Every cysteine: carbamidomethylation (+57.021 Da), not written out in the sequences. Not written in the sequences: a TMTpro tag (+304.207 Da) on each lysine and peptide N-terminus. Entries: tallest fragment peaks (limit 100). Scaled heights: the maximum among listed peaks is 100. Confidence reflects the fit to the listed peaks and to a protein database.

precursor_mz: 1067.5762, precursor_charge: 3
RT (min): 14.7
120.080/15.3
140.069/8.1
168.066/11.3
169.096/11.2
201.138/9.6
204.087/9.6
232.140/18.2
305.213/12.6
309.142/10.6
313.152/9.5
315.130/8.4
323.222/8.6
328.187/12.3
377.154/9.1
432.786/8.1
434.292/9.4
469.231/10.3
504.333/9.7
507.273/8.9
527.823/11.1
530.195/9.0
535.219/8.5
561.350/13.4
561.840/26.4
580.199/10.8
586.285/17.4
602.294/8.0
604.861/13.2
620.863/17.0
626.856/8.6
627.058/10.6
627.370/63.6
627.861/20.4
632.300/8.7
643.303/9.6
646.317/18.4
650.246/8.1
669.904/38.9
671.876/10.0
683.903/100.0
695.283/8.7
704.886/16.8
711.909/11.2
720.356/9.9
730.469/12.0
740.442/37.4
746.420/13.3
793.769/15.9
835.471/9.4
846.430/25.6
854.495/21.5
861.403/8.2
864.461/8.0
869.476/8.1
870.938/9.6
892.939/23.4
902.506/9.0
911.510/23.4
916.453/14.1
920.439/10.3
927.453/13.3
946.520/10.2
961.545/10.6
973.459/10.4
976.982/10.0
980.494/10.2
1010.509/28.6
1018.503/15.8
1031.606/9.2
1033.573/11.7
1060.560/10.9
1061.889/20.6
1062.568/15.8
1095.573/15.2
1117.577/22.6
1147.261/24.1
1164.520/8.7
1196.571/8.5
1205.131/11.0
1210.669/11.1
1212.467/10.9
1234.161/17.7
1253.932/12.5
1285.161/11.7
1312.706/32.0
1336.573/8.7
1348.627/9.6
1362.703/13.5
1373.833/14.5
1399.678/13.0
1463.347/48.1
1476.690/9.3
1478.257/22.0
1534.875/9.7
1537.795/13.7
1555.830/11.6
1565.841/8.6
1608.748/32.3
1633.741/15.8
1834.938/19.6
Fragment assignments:
b7(2+)	683.903
b6(2+)	627.370
b8(2+)	740.442
y15	1608.748
b5(2+)	561.840
y8	846.430
y11	1117.577
b10(2+)	854.495
precursor-17(3+)	1061.889
y17	1834.938
y6	646.317
y2	232.140
imm F	120.080
intact tag	305.213
b13-18(2+)	1033.573
b4(2+)	504.333
y14-17	1476.690
Interpretation: KQAADMILLDDNFASIVTGVEEGR 0.90
Modifications: only the fixed ones; Molecular formula: C127[13C]14H232N32[15N]4O45S; Theoretical neutral mass: 3199.7044 Da; Observed mass: 3199.707 Da; Order not shown by the fragments: K1-A4, D11-F13, A14-I16, V17-T18, G19-E22, G23-R24

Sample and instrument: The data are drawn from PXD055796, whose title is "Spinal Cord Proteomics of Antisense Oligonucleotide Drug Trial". organism=Homo sapiens. The sample: run type: fraction series; material: spinal cord tissue; extract: high-pH reversed-phase peptide fraction; fraction: 87. Digestion of the proteins employed trypsin. Note that the data were acquired on Orbitrap Astral with HCD fragmentation.